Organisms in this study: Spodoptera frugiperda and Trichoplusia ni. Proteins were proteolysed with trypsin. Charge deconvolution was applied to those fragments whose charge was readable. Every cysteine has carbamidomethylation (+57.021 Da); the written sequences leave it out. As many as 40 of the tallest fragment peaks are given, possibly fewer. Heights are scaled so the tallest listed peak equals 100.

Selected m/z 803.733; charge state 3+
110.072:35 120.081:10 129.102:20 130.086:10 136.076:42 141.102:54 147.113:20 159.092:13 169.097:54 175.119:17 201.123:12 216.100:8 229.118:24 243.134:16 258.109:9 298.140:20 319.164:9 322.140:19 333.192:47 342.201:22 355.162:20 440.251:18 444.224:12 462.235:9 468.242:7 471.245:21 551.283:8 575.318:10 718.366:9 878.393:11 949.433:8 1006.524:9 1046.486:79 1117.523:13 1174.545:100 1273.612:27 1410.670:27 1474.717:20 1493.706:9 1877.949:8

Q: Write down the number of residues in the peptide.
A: 24 residues long.

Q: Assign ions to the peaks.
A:
- 110.072: H immonium
- 141.102: a2
- 169.097: b2
- 175.119: y1
- 258.109: internal AEG
- 298.140: b3
- 355.162: b4
- 440.251: a5
- 468.242: b5
- 551.283: b6-H2O
- 718.366: y7
- 878.393: y8
- 949.433: y9
- 1046.486: y10
- 1117.523: y11
- 1174.545: y12
- 1273.612: y13
- 1410.670: y14
- 1493.706: y15-CH4SO
- 1877.949: y19-CH4SO

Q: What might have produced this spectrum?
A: PAEGLTLAVM[+15.9949]HVGAPACGMNAAVR
Probability correct: 99%

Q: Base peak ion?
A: m/z 1174.545 corresponds to y12, i.e. the last 12 residues (GAPACGMNAAVR), charge 1+.

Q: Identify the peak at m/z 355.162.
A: At m/z 355.162 the ion is b4, which denotes the first 4 residues (PAEG), charge 1+.

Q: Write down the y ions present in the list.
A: y1, y7, y8, y9, y10, y11, y12, y13 and y14.

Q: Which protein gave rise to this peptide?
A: ATP-dependent 6-phosphofructokinase (LOC118270306, A0A2H1W9K4, Spodoptera frugiperda), residues 406 to 429; it is shared, with other genes numbering 1.